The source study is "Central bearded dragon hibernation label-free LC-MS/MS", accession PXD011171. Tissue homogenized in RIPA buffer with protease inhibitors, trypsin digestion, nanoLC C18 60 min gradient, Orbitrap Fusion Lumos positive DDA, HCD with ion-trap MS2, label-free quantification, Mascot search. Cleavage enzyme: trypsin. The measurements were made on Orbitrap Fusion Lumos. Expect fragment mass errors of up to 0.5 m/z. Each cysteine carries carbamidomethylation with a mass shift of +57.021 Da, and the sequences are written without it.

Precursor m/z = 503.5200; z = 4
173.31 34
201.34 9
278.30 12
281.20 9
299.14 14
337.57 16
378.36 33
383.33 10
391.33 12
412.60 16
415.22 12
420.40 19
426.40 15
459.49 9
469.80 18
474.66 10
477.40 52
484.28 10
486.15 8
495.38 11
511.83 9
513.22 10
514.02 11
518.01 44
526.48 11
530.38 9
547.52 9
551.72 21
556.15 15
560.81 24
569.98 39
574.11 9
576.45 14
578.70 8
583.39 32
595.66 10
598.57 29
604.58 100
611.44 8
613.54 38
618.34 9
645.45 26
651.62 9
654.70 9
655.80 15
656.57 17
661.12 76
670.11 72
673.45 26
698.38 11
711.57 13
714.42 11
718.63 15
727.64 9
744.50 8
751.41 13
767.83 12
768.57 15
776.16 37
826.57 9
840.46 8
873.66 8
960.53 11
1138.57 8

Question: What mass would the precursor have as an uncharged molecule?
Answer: From (m/z − 1.00728) × 4 we get 2010.051 Da.

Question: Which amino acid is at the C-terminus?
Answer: K = lysine.

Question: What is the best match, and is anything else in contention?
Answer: SLPDRTPFHSSLPVVGSSK
ID confidence: 99%
Could also be: none found

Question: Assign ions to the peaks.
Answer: 604.58: y17 3+ or b11-H2O 2+ | 661.12: b12-H2O 2+ | 670.11: b12 2+ | 477.40: y5 | 569.98: b10 2+ | 613.54: b11 2+ | 173.31: a2 | 378.36: y4 | 673.45: y7 | 337.57: y7 2+ | 718.63: b13 2+ | 576.45: y6 | 960.53: y10 | 526.48: b9 2+ | 201.34: b2 | 1138.57: b10 | 873.66: y9